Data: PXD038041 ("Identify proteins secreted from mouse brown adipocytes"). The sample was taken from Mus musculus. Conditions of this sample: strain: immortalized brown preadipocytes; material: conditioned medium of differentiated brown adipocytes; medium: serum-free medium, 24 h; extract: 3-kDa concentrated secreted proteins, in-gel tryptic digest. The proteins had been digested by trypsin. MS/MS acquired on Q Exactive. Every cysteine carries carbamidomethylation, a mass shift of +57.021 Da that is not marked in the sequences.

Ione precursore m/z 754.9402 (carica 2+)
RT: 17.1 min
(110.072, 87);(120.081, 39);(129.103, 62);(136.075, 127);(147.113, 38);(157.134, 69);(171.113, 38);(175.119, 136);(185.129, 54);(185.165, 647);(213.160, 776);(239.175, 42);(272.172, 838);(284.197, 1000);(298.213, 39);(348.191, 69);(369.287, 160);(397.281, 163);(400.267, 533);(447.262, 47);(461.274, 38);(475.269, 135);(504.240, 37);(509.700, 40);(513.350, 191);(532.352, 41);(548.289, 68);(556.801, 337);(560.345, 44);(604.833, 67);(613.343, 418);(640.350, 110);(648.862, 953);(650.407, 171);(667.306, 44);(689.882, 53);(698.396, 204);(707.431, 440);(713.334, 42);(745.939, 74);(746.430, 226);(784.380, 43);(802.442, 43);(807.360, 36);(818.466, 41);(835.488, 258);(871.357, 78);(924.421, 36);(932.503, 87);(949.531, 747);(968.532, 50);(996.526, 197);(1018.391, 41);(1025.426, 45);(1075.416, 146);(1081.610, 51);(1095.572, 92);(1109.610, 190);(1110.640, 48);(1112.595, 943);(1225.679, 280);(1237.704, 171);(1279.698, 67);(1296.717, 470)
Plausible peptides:
1. LVALYNQGHIKPR, secure
PTMs: none | Chemical formula: C69H113N21O17 | Precursor mass error: +2.3 ppm | Bonds covered: 12 of 12 | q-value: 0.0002 | Protein match: Synaptic vesicle membrane protein VAT-1 homolog (Vat1, Q62465) | Position in protein: 358-370 | Taxon: Mus musculus | Measured neutral mass: 1507.866 Da | Stretches of unproven order: none
Peak annotations:
(110.072, 87) (imm H);(120.081, 39) (unknown);(129.103, 62) (unknown);(136.075, 127) (imm Y);(147.113, 38) (unknown);(157.134, 69) (int AL-CO);(171.113, 38) (int VA);(175.119, 136) (y1);(185.129, 54) (int AL);(185.165, 647) (a2);(213.160, 776) (b2);(239.175, 42) (unknown);(272.172, 838) (y2);(284.197, 1000) (b3);(298.213, 39) (unknown);(348.191, 69) (int ALY);(369.287, 160) (a4);(397.281, 163) (b4);(400.267, 533) (y3);(447.262, 47) (int VALY);(461.274, 38) (unknown);(475.269, 135) (y8^2+);(504.240, 37) (unknown);(509.700, 40) (unknown);(513.350, 191) (y4);(532.352, 41) (a5);(548.289, 68) (y9-NH3^2+);(556.801, 337) (y9^2+);(560.345, 44) (b5);(604.833, 67) (y10-NH3^2+);(613.343, 418) (y10^2+);(640.350, 110) (y11-NH3^2+);(648.862, 953) (y11^2+);(650.407, 171) (y5);(667.306, 44) (unknown);(689.882, 53) (y12-NH3^2+);(698.396, 204) (y12^2+);(707.431, 440) (y6);(713.334, 42) (unknown);(745.939, 74) (p-H2O^2+);(746.430, 226) (p-NH3^2+);(784.380, 43) (unknown);(802.442, 43) (b7);(807.360, 36) (unknown);(818.466, 41) (y7-NH3);(835.488, 258) (y7);(871.357, 78) (unknown);(924.421, 36) (unknown);(932.503, 87) (y8-NH3);(949.531, 747) (y8);(968.532, 50) (a9);(996.526, 197) (b9);(1018.391, 41) (unknown);(1025.426, 45) (unknown);(1075.416, 146) (unknown);(1081.610, 51) (a10);(1095.572, 92) (y9-NH3);(1109.610, 190) (b10);(1110.640, 48) (unknown);(1112.595, 943) (y9);(1225.679, 280) (y10);(1237.704, 171) (b11);(1279.698, 67) (y11-NH3);(1296.717, 470) (y11)